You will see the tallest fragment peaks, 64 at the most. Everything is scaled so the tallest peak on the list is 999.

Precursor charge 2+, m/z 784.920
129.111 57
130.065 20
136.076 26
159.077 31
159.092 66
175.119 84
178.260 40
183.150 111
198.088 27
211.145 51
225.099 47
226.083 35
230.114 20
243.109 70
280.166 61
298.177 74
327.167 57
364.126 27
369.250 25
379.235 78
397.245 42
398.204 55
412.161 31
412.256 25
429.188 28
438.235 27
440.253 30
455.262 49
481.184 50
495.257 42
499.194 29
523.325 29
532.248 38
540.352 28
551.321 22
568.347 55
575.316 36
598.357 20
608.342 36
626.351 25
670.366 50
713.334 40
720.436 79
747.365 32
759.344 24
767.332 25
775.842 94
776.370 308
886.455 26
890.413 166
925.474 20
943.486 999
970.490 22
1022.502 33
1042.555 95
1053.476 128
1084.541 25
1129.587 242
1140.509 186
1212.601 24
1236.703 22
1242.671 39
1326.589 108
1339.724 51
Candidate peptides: {"TGAPISVPVGDETLGR": "99%"}
Modified residues: none; Elemental formula: C67H113N19O24; Share of listed intensity explained: 49%; Cleavages seen: 9 of 15; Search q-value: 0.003; From protein: ATP synthase subunit beta (atpD, Q2K3H0); Measured neutral mass: 1567.825 Da; Termini: one end was not made by the enzyme
Annotation: 159.077 b2, 175.119 y1, 183.150 int(PI-CO), 211.145 int(PI), 230.114 b3, 280.166 int(PIS-H2O), 298.177 int(PIS), 327.167 b4, 397.245 int(PISV), 412.256 a5, 440.253 b5, 575.316 y5, 598.357 a7, 608.342 b7-H2O, 626.351 b7, 670.366 y13^2, 747.365 y7, 925.474 y9-H2O, 943.486 y9, 1042.555 y10, 1129.587 y11, 1242.671 y12, 1339.724 y13

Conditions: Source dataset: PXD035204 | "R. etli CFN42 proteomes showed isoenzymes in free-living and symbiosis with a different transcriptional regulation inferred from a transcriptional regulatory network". The material is from Rhizobium etli CFN 42. Sample details: strain: CFN42; material: free-living cells; setting: free-living culture; time: 6 h growth; medium: minimal medium with ammonium chloride and succinate. The peptides come from proteins digested with trypsin. Note that the data were acquired on LTQ with HCD fragmentation.